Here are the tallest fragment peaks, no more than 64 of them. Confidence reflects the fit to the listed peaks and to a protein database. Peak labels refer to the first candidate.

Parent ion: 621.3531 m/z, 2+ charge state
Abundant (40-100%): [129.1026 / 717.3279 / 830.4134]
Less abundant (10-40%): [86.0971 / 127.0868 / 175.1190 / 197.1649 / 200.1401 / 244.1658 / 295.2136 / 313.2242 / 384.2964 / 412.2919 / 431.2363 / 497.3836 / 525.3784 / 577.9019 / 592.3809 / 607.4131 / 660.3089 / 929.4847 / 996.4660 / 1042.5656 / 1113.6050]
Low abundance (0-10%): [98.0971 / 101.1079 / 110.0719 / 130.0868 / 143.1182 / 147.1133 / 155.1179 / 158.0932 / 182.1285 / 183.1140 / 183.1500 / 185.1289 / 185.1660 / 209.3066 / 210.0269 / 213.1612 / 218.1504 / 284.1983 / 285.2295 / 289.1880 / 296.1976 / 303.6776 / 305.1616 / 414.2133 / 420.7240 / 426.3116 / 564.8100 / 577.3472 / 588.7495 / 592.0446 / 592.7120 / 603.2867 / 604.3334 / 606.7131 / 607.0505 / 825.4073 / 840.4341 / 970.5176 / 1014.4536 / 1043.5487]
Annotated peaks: imm(L/I) = 86.0971 | a1 = 101.1079 | y1-NH3 = 158.0932 | y1 = 175.1190 | b2-H2O = 182.1285 | b2-NH3 = 183.1140 | internal AL = 185.1289 | internal LV-CO = 185.1660 | b2 = 200.1401 | internal LV = 213.1612 | internal ALV = 284.1983 | a3 = 285.2295 | b3-H2O = 295.2136 | b3-NH3 = 296.1976 | b3 = 313.2242 | a4 = 384.2964 | b4 = 412.2919 | y5-NH3 = 414.2133 | y5 = 431.2363 | a5 = 497.3836 | b5 = 525.3784 | y7 = 603.2867 | y8 = 660.3089 | y9 = 717.3279 | y10 = 830.4134 | y11 = 929.4847 | y12 = 1042.5656 | y13 = 1113.6050
Peptide: KALVLGGGDGGAAR, secure
Theoretical neutral mass: 1240.6888 Da; Error: +2.3 ppm; Matched intensity: 64%; Bond coverage: 9 of 13; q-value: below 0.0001; Observed mass: 1240.692 Da

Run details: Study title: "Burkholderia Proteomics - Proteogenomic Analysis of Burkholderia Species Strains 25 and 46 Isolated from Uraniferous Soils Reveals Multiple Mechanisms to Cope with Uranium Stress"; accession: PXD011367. Material from Burkholderia sp. H5.7(2011) was analysed. Experimental condition: strain: SRS-46; genome: SAMN08567954; material: cells; treatment: untreated (no uranium); dose: 0 µM uranium; time: 1 day; medium: 4 M medium with 0.04% yeast extract. Enzymatic digestion was performed using trypsin. Spectrometer: Q Exactive.